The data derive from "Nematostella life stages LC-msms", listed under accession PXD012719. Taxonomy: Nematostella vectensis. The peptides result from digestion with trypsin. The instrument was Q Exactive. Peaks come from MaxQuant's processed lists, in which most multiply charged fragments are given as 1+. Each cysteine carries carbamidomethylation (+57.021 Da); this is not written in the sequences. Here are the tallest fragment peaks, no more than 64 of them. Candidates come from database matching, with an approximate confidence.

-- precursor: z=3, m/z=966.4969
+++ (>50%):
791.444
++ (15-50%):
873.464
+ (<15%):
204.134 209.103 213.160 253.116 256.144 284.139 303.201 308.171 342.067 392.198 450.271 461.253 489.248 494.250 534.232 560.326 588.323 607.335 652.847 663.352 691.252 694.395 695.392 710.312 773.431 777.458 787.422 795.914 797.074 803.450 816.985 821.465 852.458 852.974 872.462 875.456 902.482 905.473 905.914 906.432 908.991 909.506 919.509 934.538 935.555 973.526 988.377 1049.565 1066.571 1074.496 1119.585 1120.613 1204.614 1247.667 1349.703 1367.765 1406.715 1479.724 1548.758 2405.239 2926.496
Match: AHVWLTLLDVNDNGPWFQPPFFVGK (0.99)
Calculated monoisotopic mass: 2896.4701 Da; Error: -0.4 ppm; Bond coverage: 14 of 24; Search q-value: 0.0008
Ions assigned:
204.134	y2
209.103	b2
256.144	internal PW-CO
284.139	internal PW
303.201	y3
308.171	b3
392.198	internal PFF
450.271	y4
489.248	internal PPFF
494.250	b4
607.335	b5
694.395	y6
791.444	y7
803.450	b7-H2O
821.465	b7
902.482	y8-NH3
919.509	y8
1066.571	y9
1349.703	y11
1406.715	y12